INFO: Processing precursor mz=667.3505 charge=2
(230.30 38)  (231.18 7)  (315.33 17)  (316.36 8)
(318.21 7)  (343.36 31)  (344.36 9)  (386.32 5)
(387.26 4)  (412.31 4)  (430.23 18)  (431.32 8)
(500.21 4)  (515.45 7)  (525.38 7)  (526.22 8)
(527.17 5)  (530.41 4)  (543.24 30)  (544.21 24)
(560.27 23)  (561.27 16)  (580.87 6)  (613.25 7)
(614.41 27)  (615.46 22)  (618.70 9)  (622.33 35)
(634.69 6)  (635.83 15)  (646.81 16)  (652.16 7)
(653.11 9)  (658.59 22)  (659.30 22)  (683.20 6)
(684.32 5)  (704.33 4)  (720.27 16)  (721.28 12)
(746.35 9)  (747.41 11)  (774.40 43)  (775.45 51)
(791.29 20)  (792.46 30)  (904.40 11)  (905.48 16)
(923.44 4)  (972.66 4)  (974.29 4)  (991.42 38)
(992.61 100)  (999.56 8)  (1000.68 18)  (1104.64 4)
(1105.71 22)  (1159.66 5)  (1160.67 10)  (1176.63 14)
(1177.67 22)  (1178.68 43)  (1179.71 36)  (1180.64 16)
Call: (+229.16)-ISLAC(+57.02)PQC(+57.02)R
Match probability: 99%
Competing matches: none
Mods: a TMT 6/10/11-plex tag on the N-terminus, carbamidomethylation on C5 and carbamidomethylation on C8 | Chemical formula: C52[13C]4H97N16[15N]O16S2 | Backbone bonds with an ion: 7 of 8 | Source protein: Protein kinase domain-containing protein (PAPYR_9454, A0ABQ8U8A8) | Observed mass: 1332.686 Da | Order not fixed by the main ion series: P6-Q7
Fragment matches: a1+ at 315.33 | y2-NH3+ at 318.21 | b1+ at 343.36 | b2-H2O+ at 412.31 | b2+ at 430.23 | a3+ at 515.45 | b3-H2O+ at 525.38 | y4-NH3+ or b3+ at 543.24 | y4+ at 560.27 | b4+ at 614.41 | prec-H2O++ at 658.59 | prec-NH3++ at 659.30 | y5+ at 720.27 | b5+ at 774.40 | y6+ at 791.29 | y7+ at 904.40 | y8+ at 991.42 | b7+ at 999.56 | b8+ at 1159.66

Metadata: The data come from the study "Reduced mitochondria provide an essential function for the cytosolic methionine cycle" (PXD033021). Sample: Paratrimastix pyriformis. Sample details: material: cells; tmt channels: differential centrifugation subcellular fractions (LOPIT). The protein sample was treated with trypsin for digestion. Mass spectrometer Orbitrap Fusion, fragmentation CID. Fragment masses are of low resolution, good to about 0.5 m/z.